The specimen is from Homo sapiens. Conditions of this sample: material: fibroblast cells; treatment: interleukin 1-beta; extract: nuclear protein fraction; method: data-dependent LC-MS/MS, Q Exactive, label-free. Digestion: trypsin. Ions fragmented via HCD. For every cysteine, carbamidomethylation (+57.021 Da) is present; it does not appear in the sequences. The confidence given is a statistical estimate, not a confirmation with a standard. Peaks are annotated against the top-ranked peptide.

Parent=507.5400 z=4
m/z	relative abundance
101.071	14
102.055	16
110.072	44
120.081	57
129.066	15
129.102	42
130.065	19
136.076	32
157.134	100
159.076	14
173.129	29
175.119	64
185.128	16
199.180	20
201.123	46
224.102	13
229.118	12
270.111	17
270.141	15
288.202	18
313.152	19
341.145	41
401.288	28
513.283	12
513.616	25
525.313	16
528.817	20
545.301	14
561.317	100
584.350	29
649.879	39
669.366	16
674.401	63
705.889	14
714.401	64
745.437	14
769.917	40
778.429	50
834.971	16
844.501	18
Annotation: 101.071 [imm. Q] | 102.055 [imm. E] | 157.134 [a2] | 175.119 [y1] | 185.128 [b2] | 288.202 [y2] | 528.817 [y8++] | 545.301 [y4] | 649.879 [y10++] | 705.889 [y11-NH3++] | 714.401 [y11++] | 769.917 [y12-NH3++] | 778.429 [y12++] | 834.971 [y13++]
Top hit: ALSSLQEELNKLREQIR
Confidence: 0.90
Formula: C86H151N27O29
Precursor error: +6.8 ppm
Bond coverage: 9 of 16
Source protein: Cell cycle progression protein 1 (CCPG1, Q9ULG6)
Residues: 320-336
Protein's organism: Homo sapiens
Measured neutral mass: 2026.131 Da
Order not shown by the fragments: A1-L2, E8-L9, N10-R13, E14-Q15